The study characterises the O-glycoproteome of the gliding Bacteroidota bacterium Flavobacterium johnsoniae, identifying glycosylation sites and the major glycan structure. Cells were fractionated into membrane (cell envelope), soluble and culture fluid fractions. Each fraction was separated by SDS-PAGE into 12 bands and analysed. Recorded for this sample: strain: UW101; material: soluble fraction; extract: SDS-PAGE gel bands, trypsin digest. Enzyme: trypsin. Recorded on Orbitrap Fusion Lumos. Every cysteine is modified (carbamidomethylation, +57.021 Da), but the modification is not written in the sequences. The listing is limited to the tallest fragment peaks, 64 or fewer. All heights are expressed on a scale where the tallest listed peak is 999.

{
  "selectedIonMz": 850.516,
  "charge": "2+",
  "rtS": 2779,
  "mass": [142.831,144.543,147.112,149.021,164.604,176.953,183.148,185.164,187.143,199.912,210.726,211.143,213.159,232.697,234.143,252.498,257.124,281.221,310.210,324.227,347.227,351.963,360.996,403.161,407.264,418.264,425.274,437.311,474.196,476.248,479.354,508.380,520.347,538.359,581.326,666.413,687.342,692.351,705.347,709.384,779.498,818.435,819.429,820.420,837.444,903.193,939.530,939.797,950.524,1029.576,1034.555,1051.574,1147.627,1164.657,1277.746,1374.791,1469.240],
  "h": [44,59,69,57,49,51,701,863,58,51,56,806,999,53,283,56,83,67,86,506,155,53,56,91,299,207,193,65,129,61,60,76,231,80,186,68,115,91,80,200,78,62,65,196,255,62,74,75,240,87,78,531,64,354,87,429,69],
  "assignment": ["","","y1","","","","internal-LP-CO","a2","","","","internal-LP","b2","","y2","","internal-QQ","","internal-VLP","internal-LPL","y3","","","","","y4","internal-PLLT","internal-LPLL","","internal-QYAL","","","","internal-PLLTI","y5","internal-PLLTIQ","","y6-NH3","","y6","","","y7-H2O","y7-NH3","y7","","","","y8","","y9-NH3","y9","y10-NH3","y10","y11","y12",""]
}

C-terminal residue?
K (lysine).

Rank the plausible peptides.
IVLPLLTIQQYALSK
Estimated confidence: 99%

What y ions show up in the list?
y1, y2, y3, y4, y5, y6, y7, y8, y9, y10, y11 and y12.

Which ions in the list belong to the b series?
b2.

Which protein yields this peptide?
Phosphoenolpyruvate carboxylase (Fjoh_2806, A5FG47), residues 810 to 824.

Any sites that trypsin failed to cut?
No missed cleavages.